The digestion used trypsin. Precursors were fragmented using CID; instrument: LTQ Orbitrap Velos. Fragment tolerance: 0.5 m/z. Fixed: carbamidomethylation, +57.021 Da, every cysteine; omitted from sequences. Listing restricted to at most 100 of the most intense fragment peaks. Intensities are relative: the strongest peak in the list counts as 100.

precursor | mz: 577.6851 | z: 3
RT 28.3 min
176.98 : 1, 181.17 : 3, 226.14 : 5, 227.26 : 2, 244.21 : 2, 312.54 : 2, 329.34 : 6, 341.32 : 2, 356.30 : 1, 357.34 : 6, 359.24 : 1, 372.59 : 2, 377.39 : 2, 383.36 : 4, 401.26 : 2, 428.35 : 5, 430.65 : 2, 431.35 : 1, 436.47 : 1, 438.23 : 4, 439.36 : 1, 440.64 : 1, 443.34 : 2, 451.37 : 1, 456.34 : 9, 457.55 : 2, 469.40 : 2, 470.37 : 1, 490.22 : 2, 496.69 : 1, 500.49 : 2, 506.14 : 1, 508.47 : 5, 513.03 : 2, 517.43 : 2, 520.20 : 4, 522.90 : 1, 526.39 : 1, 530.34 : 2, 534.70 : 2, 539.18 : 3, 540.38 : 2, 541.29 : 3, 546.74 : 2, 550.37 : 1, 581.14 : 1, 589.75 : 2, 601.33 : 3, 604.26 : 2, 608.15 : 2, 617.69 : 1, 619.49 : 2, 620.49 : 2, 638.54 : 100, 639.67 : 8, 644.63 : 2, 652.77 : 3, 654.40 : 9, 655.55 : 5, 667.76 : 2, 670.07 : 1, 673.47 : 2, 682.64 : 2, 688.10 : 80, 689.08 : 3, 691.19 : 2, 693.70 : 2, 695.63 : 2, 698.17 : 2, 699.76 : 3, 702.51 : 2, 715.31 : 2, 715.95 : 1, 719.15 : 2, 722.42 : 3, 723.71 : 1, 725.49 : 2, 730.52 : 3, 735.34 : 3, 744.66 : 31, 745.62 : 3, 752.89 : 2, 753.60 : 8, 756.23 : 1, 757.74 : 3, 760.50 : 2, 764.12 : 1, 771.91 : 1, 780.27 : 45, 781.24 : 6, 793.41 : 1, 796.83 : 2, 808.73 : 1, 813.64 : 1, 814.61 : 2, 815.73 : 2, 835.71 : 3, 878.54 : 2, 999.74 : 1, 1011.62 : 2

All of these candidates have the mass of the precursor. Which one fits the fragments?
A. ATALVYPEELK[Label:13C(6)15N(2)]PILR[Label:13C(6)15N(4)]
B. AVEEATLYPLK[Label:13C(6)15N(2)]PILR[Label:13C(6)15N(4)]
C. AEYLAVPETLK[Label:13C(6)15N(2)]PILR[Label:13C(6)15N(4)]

It's A: ATALVYPEELK[Label:13C(6)15N(2)]PILR[Label:13C(6)15N(4)].

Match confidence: near certain
Explained peaks: 226.14 b3-H2O, 244.21 b3, 357.34 b4, 456.34 b5, 601.33 b6-H2O, 638.54 y10++, 644.63 y5, 688.10 y11++, 744.66 y12++, 757.74 y6, 780.27 y13++